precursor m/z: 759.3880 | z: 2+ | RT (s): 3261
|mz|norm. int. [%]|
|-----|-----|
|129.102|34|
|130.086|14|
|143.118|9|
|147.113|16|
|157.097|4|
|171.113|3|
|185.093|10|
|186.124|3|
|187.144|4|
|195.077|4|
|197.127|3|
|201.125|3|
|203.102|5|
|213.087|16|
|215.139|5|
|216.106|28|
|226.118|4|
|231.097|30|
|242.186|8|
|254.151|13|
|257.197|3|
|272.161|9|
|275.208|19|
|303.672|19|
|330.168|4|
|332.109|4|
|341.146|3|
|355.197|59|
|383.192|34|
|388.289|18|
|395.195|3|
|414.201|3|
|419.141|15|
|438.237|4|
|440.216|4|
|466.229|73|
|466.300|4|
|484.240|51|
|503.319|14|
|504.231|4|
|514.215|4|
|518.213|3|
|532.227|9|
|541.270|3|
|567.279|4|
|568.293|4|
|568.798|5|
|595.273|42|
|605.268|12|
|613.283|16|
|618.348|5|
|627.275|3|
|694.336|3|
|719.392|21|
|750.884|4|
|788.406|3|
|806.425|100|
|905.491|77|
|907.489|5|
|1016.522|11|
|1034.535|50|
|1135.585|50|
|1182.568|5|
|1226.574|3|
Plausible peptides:
* (pyro)-QTGLTEVSTDDLKK - confident, 99%
Calculated monoisotopic mass: 1516.7621 Da; Precursor error: -0.4 ppm; Matched intensity: 86%; Bond coverage: 11 of 13; Protein match: PTS system sucrose-specific EIIBCA component (scrA, P12655); Neutral mass: 1516.761 Da; Order not fixed by the main ion series: Q1-T2, G3-L4
Interpreted peaks:
129.102: y1-H2O
130.086: y1-NH3
143.118: int(GL-CO)
147.113: y1
171.113: int(GL)
185.093: a2
187.144: int(LT-CO)
195.077: b2-H2O
197.127: int(LT-H2O)
203.102: int(TE-CO)
213.087: b2
215.139: int(LT)
231.097: int(TE)
242.186: int(LK)
254.151: int(TGL-H2O)
257.197: y2-H2O
272.161: int(TGL)
275.208: y2
330.168: int(TEV)
332.109: int(TDD)
355.197: a4
383.192: b4
388.289: y3
419.141: int(STDD)
466.229: b5-H2O
484.240: b5
503.319: y4
568.293: y10++
568.798: y10++ 13C
595.273: b6-H2O
613.283: b6
618.348: y5
694.336: b7-H2O
719.392: y6
788.406: y7-H2O
806.425: y7
905.491: y8
1016.522: y9-H2O
1034.535: y9
1135.585: y10

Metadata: The biological material was derived from Streptococcus mutans serotype C. Conditions of this sample: material: cytoplasmic membrane; medium: Terleckyj defined medium; genotype: wild type. Proteins were digested with trypsin. MS instrument: Q Exactive HF.